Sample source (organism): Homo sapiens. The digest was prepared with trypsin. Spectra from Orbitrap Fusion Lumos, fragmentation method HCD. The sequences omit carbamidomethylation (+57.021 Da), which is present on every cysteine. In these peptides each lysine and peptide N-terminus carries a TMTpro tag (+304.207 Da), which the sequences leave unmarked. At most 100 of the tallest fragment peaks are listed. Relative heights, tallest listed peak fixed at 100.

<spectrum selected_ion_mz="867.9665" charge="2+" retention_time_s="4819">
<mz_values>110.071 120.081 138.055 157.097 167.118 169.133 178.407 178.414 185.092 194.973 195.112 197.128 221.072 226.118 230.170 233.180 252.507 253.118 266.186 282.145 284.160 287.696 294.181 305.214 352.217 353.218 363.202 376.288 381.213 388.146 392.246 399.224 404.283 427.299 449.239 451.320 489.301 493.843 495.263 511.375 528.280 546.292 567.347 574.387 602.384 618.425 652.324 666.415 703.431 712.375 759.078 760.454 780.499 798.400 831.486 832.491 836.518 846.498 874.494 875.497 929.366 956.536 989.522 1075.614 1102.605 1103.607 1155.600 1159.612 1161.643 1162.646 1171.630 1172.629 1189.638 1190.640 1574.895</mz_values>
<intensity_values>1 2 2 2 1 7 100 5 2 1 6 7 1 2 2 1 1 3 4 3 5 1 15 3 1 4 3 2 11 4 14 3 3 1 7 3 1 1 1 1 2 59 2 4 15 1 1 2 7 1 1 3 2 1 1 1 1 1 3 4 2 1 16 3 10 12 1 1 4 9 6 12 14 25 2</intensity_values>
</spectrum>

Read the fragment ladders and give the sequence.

Given a precursor m/z of 867.9665 and a charge of 2+, the neutral mass equals 1733.918 Da.

y-ion ladder, read starting at the C-terminus, from H2O plus a proton (19.018):
y2 253.118: +234.100 = a mass that would fit A + Y, or F + S, or H + P
y4 449.239: +196.121 = a mass that would fit P + V
y5 546.292: +97.053 = P
Gap between the last y ion and the whole peptide (MH+): 1188.63 = residues left unassigned

b fragments, read from the N-terminus, starting with one proton (1.007):
b1 392.246: +391.239 = S with the terminal +304.21
b2 489.301: +97.055 = P
b3 602.384: +113.083 = L/I
b4 703.431: +101.047 = T
b5 760.454: +57.023 = G
b6 874.494: +114.040 = N
b7 989.522: +115.028 = D
b8 1102.605: +113.083 = L/I
b9 1189.638: +87.033 = S

Reading, N- to C-terminus: SPLTGNDLSP<196.121><234.100> (unresolved stretches are given as masses). L = Leu or Ile.

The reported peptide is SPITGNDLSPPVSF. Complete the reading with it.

196.121 = PV (calculated 196.121)
234.100 = SF (calculated 234.100)
The whole peptide comes to 1733.916 Da, against 1733.918 measured.

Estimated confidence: 0.99
Identified fragments:
546.292: y5
989.522: b7
602.384: b3
294.181: internal PPV
1189.638: b9
392.246: b1
1103.607: b8 13C
381.213: internal SPPV
1102.605: b8
703.431: b4
449.239: y4
1171.630: b9-H2O
284.160: internal PVS
1161.643: a9
574.387: a3
388.146: internal TGND
305.214: cleaved tag
282.145: internal SPP
253.118: y2
874.494: b6
760.454: b5
528.280: y5-H2O
120.081: immonium F
489.301: b2
846.498: a6